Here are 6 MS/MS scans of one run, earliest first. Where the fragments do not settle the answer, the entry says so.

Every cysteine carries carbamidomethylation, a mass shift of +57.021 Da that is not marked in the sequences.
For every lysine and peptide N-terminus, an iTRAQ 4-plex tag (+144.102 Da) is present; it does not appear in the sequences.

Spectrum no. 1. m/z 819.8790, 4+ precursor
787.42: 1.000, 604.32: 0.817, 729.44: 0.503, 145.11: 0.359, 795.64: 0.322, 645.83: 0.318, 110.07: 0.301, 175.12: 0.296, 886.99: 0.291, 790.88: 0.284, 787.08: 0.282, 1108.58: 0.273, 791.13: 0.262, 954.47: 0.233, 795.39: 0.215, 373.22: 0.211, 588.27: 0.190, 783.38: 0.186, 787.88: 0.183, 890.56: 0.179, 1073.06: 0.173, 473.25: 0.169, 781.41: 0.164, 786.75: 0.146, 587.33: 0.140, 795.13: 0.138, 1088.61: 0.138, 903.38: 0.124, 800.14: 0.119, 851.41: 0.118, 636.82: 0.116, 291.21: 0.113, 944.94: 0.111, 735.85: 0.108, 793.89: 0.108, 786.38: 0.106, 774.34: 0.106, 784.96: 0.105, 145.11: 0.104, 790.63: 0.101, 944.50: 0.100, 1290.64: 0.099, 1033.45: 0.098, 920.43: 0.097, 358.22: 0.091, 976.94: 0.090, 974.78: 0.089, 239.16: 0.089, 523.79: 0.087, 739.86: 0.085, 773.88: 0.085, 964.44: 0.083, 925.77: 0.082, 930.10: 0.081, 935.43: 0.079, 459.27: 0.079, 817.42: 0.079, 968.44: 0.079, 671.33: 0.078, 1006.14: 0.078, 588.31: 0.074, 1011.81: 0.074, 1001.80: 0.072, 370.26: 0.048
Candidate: IDASKNEEDEGHSNSS[+79.9663]PRHTEAAAAQR isolated at M+1 (confidence 0.80); else anything else (confidence 0.20)
Neutral mass: 3275.487 Da (M+1 peak)
Annotated peaks: 110.07 -> H immonium, 145.11 -> tag ion, 175.12 -> y1, 373.22 -> b2, 459.27 -> b6^2, 523.79 -> b7^2, 587.33 -> y6, 588.31 -> b8^2, 604.32 -> y11^2, 636.82 -> b9-H2O^2, 645.83 -> b9^2, 795.13 -> precursor-H3PO4^4, 795.39 -> precursor-H3PO4^4+i, 795.64 -> precursor-H3PO4^4+2i, 817.42 -> y8, 851.41 -> y16-H3PO4^2, 954.47 -> y9, 968.44 -> y25^3, 1290.64 -> b9

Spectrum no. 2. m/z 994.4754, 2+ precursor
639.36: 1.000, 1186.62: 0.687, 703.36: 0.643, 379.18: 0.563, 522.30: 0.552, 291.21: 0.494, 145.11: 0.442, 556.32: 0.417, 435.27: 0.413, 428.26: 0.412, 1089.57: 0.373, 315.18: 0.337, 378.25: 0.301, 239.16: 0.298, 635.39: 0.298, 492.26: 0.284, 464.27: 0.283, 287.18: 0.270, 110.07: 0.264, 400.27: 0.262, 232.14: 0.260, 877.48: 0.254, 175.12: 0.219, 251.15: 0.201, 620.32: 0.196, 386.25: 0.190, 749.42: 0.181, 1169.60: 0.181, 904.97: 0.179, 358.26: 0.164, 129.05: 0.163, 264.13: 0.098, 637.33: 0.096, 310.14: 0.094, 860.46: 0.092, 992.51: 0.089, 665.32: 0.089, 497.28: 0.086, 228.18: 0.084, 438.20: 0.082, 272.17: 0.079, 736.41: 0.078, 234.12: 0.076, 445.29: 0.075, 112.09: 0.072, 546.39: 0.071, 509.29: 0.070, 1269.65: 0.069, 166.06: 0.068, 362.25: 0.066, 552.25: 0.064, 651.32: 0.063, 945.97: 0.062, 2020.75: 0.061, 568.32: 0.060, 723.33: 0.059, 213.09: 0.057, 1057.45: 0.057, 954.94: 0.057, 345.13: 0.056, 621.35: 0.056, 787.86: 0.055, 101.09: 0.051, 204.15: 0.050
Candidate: SM[+15.9949]LQT[+79.9663]PPDQNLSGSK isolated at M+1 (confidence 0.99)
Monoisotopic mass: 1985.9373 Da | Bond coverage: 14 of 14 | From protein: Serine/arginine repetitive matrix protein 2 (Srrm2, Q8BTI8) | Position in protein: 969-983 | Taxon: Mus musculus | Neutral mass: 1986.936 Da (M+1 peak) | Stretches of unproven order: none
Annotated peaks: 145.11 -> tag ion, 204.15 -> a1, 213.09 -> internal PD, 232.14 -> b1, 291.21 -> y1, 310.14 -> internal PPD, 315.18 -> b2-CH4SO, 378.25 -> y2, 379.18 -> b2, 428.26 -> b3-CH4SO, 435.27 -> y3, 438.20 -> internal PPDQ, 464.27 -> a3, 492.26 -> b3, 522.30 -> y4, 556.32 -> b4-CH4SO, 620.32 -> b4, 635.39 -> y5, 665.32 -> internal PPDQNL, 703.36 -> b5-H3PO4, 749.42 -> y6, 860.46 -> y7-NH3, 877.48 -> y7, 992.51 -> y8, 1089.57 -> y9, 1169.60 -> y10-NH3, 1186.62 -> y10, 1269.65 -> y11-H3PO4

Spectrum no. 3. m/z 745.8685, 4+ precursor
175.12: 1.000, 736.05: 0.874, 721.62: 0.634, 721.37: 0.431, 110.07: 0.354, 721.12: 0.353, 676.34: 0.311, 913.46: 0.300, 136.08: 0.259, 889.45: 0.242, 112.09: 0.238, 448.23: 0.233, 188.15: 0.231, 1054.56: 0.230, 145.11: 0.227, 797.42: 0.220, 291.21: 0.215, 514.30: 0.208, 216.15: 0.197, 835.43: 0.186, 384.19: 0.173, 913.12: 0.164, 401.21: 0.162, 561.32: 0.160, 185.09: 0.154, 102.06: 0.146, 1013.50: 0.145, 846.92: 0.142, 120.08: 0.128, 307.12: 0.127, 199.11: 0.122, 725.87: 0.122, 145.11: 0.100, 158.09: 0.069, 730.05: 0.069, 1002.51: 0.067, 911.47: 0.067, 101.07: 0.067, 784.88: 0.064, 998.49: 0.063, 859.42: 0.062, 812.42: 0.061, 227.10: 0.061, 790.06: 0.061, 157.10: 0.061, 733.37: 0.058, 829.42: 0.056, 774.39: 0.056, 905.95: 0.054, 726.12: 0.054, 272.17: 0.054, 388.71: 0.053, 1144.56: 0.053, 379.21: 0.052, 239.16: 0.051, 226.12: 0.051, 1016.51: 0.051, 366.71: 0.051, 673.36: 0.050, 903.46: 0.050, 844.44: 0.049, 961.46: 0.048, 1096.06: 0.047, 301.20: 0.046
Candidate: AYS[+79.9663]IDGPNTSRPQSARPSINEIPER isolated at M+1 (confidence 0.85); else AYS[+79.9663]IDGPN[+0.9840]TSRPQSARPSINEIPER (confidence 0.05)
Deamidation and a 13C precursor both add about 1 Da.
Monoisotopic mass: 2978.4369 Da | Bond coverage: 9 of 24 | From protein: Erbin (Erbin, Q80TH2) | Position in protein: 1123-1147 | Taxon: Mus musculus | Neutral mass: 2979.445 Da (M+1 peak) | Stretches of unproven order: S3-I4, G6-R11, P12-R16, P17-E21, P23-E24
Annotated peaks under the best match: 101.07 -> Q immonium, 102.06 -> E immonium, 112.09 -> R-NH3 immonium, 136.08 -> Y immonium, 145.11 -> tag ion, 157.10 -> internal PS-CO, 158.09 -> y1-NH3, 175.12 -> y1, 185.09 -> internal PS, 188.15 -> a1, 199.11 -> internal PE-CO, 216.15 -> b1, 226.12 -> internal PQ, 227.10 -> internal PE, 379.21 -> b2, 384.19 -> y3-NH3, 401.21 -> y3, 448.23 -> b3-H3PO4, 514.30 -> y4, 561.32 -> b4-H3PO4, 676.34 -> b5-H3PO4, 721.12 -> precursor-H3PO4^4, 721.37 -> precursor-H3PO4^4+i, 721.62 -> precursor-H3PO4^4+2i, 733.37 -> b6-H3PO4, 736.05 -> y20^3, 774.39 -> y21^3, 797.42 -> y14^2, 1054.56 -> y9

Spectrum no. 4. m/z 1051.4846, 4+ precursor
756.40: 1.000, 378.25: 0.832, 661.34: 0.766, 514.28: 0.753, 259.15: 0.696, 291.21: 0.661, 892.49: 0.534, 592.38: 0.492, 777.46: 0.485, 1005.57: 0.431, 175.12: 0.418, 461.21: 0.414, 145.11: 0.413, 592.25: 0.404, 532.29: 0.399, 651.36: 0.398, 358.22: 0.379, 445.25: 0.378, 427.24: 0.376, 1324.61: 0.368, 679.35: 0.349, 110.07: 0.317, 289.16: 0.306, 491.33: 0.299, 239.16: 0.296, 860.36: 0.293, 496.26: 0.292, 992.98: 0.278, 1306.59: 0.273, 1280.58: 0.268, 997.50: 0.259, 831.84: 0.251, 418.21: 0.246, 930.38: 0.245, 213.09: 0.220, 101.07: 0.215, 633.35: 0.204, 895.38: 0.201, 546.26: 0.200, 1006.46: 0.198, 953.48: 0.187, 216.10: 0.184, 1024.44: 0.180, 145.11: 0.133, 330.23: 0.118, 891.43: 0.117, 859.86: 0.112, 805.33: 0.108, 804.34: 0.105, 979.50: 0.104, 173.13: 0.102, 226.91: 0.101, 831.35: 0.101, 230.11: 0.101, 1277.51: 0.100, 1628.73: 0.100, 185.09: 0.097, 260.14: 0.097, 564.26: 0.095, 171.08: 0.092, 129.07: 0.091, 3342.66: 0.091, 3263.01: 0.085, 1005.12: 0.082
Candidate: DSNMPDSRDDQQQ[+0.9840]GASLGTSQDNSQTSSLIDGQTLSK isolated at M+2 (confidence 0.25); else DSNMPDSRDDQ[+0.9840]QQGASLGTSQDNSQTSSLIDGQTLSK isolated at M+2 (confidence 0.25); else DSNMPDSRDDQQ[+0.9840]QGASLGTSQDNSQTSSLIDGQTLSK isolated at M+2 (confidence 0.25); else DSNMPDSRDDQQQGASLGTSQDN[+0.9840]SQTSSLIDGQTLSK isolated at M+2 (confidence 0.05); else anything else (confidence 0.20)
From protein: Long-chain-fatty-acid--CoA ligase ACSBG1 (Acsbg1, Q99PU5) | Position in protein: 15-51 | Taxon: Mus musculus | Neutral mass: 4201.909 Da (M+2 peak)
Annotated peaks under the best match: 101.07 -> Q immonium, 145.11 -> tag ion, 216.10 -> internal GAS, 260.14 -> b1, 291.21 -> y1, 378.25 -> y2, 461.21 -> b3, 491.33 -> y3, 564.26 -> a4, 592.25 -> b4, 592.38 -> y4, 777.46 -> y6, 804.34 -> b6, 805.33 -> b6+i, 831.84 -> b13^2, 860.36 -> b14^2, 892.49 -> y7, 930.38 -> b16-H2O^2, 1005.57 -> y8, 1024.44 -> b18^2, 1277.51 -> b10

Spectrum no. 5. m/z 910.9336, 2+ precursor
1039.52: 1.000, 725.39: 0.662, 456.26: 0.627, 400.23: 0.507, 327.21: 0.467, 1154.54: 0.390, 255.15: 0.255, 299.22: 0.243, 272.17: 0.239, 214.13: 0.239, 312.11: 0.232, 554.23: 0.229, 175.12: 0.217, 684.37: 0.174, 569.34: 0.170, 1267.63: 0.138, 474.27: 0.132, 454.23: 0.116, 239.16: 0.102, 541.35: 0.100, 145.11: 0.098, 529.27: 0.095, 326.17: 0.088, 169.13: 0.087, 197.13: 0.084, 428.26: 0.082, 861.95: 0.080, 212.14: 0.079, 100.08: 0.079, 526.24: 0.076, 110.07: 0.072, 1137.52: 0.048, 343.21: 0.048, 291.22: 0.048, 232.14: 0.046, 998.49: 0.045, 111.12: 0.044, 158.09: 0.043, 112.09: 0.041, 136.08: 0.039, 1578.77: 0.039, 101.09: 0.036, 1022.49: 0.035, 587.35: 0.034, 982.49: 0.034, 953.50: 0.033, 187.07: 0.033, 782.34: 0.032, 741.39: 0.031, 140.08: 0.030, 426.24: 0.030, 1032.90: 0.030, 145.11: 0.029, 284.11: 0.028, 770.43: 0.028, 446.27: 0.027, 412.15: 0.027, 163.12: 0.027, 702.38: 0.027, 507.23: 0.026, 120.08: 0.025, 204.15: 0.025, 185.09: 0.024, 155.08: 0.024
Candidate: S[+79.9663]LELN[+0.9840]GAGEPVEGAPR (confidence 0.90)
Monoisotopic mass: 1819.8475 Da | Error: +2.8 ppm | Bond coverage: 11 of 15 | From protein: Striatin-4 (Strn4, P58404) | Position in protein: 206-221 | Taxon: Mus musculus | Neutral mass: 1819.853 Da | Stretches of unproven order: L2-E3, A7-E9, P10-V11
Annotated peaks: 112.09 -> R-NH3 immonium, 145.11 -> tag ion, 158.09 -> y1-NH3, 169.13 -> internal PV-CO, 175.12 -> y1, 187.07 -> internal GE, 197.13 -> internal PV, 255.15 -> y2-NH3, 272.17 -> y2, 284.11 -> a1, 312.11 -> b1, 326.17 -> internal EPV, 327.21 -> b2-H3PO4, 343.21 -> y3, 400.23 -> y4, 454.23 -> internal PVEGA, 456.26 -> b3-H3PO4, 526.24 -> a3, 529.27 -> y5, 554.23 -> b3, 569.34 -> b4-H3PO4, 684.37 -> b5-H3PO4, 725.39 -> y7, 741.39 -> b6-H3PO4, 782.34 -> b5, 861.95 -> precursor-H3PO4^2, 982.49 -> y10, 998.49 -> b9-H3PO4, 1022.49 -> y11-NH3, 1039.52 -> y11, 1137.52 -> y12-NH3, 1154.54 -> y12, 1267.63 -> y13

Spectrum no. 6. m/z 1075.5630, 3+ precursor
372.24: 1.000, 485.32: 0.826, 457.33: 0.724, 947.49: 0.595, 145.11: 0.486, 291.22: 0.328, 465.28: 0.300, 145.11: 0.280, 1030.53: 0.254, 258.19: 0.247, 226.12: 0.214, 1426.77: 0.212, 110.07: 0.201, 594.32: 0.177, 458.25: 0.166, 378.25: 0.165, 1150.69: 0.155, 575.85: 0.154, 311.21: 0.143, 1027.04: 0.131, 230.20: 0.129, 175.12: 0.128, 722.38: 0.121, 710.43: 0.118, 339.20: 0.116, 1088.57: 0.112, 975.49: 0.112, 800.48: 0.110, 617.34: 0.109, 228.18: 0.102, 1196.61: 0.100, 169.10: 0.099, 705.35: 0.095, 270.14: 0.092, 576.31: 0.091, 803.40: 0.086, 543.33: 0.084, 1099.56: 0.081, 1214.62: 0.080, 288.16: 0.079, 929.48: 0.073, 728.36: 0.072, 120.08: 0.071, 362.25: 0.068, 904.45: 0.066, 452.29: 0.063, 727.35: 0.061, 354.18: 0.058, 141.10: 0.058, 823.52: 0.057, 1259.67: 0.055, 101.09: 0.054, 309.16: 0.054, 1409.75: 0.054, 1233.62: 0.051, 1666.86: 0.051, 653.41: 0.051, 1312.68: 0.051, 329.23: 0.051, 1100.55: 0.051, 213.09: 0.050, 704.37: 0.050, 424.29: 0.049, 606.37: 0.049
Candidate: INLPAGILATGEKQTDPST[+79.9663]PQQESSK isolated at M+2 (confidence 0.95)
Monoisotopic mass: 3221.6546 Da | Bond coverage: 12 of 25 | From protein: Cyclin-dependent kinase 13 (Cdk13, Q69ZA1) | Position in protein: 1129-1154 | Taxon: Mus musculus | Neutral mass: 3223.667 Da (M+2 peak) | Stretches of unproven order: P4-A5, L8-T19, P20-Q21
Annotated peaks: 141.10 -> internal PA-CO, 145.11 -> tag ion, 169.10 -> internal PA, 213.09 -> internal DP, 226.12 -> internal PQ, 230.20 -> a1, 258.19 -> b1, 291.22 -> y1, 339.20 -> internal LPAG, 354.18 -> internal PQQ, 372.24 -> b2, 378.25 -> y2, 452.29 -> internal PAGIL, 457.33 -> a3, 465.28 -> y3, 485.32 -> b3, 576.31 -> y4-H2O, 594.32 -> y4, 617.34 -> internal KQTD, 653.41 -> b5, 704.37 -> y5-H2O, 705.35 -> y5-NH3, 710.43 -> b6, 722.38 -> y5, 823.52 -> b7, 929.48 -> y7-H2O, 947.49 -> y7, 1030.53 -> y8-H3PO4, 1214.62 -> y10-H3PO4

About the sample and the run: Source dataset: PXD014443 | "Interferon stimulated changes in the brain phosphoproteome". Organism: Mus musculus. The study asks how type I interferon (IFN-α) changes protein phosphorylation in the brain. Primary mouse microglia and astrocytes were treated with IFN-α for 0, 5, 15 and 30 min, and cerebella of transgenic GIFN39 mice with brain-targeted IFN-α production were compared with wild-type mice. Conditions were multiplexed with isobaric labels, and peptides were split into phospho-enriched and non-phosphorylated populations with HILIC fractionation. Urea/thiourea lysis, reduction/alkylation, trypsin digestion, 4-plex iTRAQ labelling, phosphopeptide enrichment into single, multi and non-phosphorylated pools, offline HILIC fractionation (10 fractions), DDA on Q Exactive Plus. Experimental condition: material: primary astrocytes; extract: singly phosphorylated peptides; fraction: 2. The proteins were cleaved with trypsin.